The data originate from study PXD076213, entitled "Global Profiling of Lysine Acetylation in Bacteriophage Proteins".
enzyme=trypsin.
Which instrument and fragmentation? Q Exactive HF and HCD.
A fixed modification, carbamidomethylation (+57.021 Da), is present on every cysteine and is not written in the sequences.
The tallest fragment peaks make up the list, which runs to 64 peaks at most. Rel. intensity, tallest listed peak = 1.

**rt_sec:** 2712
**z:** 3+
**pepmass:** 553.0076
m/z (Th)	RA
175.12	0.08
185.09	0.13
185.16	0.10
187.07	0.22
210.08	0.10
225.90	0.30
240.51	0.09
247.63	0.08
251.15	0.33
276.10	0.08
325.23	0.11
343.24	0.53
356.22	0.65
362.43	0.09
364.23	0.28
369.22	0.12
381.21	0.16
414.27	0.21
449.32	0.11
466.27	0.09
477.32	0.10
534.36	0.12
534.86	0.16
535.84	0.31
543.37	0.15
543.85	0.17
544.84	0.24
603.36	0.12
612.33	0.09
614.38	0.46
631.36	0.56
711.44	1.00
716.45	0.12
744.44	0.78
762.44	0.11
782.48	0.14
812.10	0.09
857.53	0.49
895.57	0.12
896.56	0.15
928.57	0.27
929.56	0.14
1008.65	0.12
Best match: EGVILHLLAPSLAPVK
Confidence: 0.99
Alternatives: none in contention
Elemental formula: C78H133N19O20 | Theoretical neutral mass: 1655.9974 Da | Matched intensity: 70% | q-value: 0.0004 | Precursor neutral mass: 1656.001 Da
Ion assignments: 343.24: y(3), 414.27: y(4), 614.38: y(6), 711.44: y(7), 356.22: y(7)²⁺, 782.48: y(8), 895.57: y(9), 1008.65: y(10), 187.07: b(2), 762.44: b(7), 381.21: b(4)-H2O, 631.36: b(6)-H2O, 744.44: b(7)-H2O, 857.53: b(8)-H2O, 928.57: b(9)-H2O, 185.09: internal PS, 251.15: internal LH, 364.23: internal ILH, 369.22: internal LAPS, 466.27: internal PSLAP, 477.32: internal ILHL